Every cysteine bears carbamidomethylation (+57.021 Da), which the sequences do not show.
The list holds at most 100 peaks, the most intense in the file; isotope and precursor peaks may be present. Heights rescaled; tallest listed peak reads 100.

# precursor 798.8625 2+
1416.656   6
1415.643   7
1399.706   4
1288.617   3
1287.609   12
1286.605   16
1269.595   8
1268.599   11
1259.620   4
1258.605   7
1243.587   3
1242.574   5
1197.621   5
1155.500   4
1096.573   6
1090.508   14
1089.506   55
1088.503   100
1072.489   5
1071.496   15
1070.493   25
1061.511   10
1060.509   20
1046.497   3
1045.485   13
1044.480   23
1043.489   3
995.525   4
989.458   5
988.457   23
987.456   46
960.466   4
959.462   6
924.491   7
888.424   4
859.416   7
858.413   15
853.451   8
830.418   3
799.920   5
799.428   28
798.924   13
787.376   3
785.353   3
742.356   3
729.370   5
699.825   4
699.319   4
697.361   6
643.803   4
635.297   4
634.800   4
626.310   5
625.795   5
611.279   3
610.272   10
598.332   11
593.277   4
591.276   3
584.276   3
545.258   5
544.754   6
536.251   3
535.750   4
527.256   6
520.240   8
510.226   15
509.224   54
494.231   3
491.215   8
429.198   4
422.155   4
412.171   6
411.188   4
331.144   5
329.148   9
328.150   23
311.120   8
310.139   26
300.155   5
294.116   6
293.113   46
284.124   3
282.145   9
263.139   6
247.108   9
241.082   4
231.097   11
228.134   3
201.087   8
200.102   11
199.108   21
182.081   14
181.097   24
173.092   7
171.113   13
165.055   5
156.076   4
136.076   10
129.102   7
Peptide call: AEQLRMEETPTEY
Estimated confidence: confident, 99%
Alternative assignments: none
Mods: none
Precursor mass error: -2.1 ppm
Bonds covered: 11 of 12
From protein: ATP-binding cassette sub-family F member 1 (ABCF1, Q8NE71)
Protein positions: 698-710
Species: Homo sapiens
Neutral mass: 1595.710 Da
Residues whose order the peaks leave open: A1-E2
Interpreted peaks: Y immonium at 136.08, TP-CO internal at 171.11, a2 at 173.09, TP-H2O internal at 181.10, y1 at 182.08, TP internal at 199.11, b2 at 201.09, ET internal at 231.10, TPT-H2O internal at 282.15, y2-H2O at 293.11, y2-H2O M+1 at 294.12, TPT internal at 300.16, ETP-H2O internal at 310.14, y2 at 311.12, ETP internal at 328.15, b3 at 329.15, y3 at 412.17, ETPT internal at 429.20, y4-H2O at 491.22, b8²⁺ at 494.23, y4 at 509.22, y4 M+1 at 510.23, b9-H2O²⁺ at 535.75, b9-H2O²⁺ M+1 at 536.25, b9²⁺ at 544.75, b9²⁺ M+1 at 545.26, b10-H2O²⁺ at 584.28, b10²⁺ at 593.28, b5 at 598.33, y5 at 610.27, y5 M+1 at 611.28, y10-H2O²⁺ at 625.80, y10²⁺ at 634.80, b11-NH3²⁺ at 635.30, b11²⁺ at 643.80, b12-H2O²⁺ at 699.32, b12-H2O²⁺ M+1 at 699.83, b6 at 729.37, a7 at 830.42, b7 at 858.41, b7 M+1 at 859.42, a8 at 959.46, a8 M+1 at 960.47, b8 at 987.46, b8 M+1 at 988.46, b8 M+2 at 989.46, a9 at 1060.51, a9 M+1 at 1061.51, b9-H2O at 1070.49, b9-H2O M+1 at 1071.50, b9 at 1088.50, b9 M+1 at 1089.51, b9 M+2 at 1090.51, y9 at 1155.50, a11 at 1258.61, b11 at 1286.61, b11 M+1 at 1287.61, b11 M+2 at 1288.62, b12 at 1415.64, b12 M+1 at 1416.66

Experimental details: The sample was prepared from Homo sapiens. Sample details: strain: HEK 293T; extract: chymotrypsin digest. Digestion was done with chymotrypsin. Which instrument and fragmentation? Q Exactive and HCD.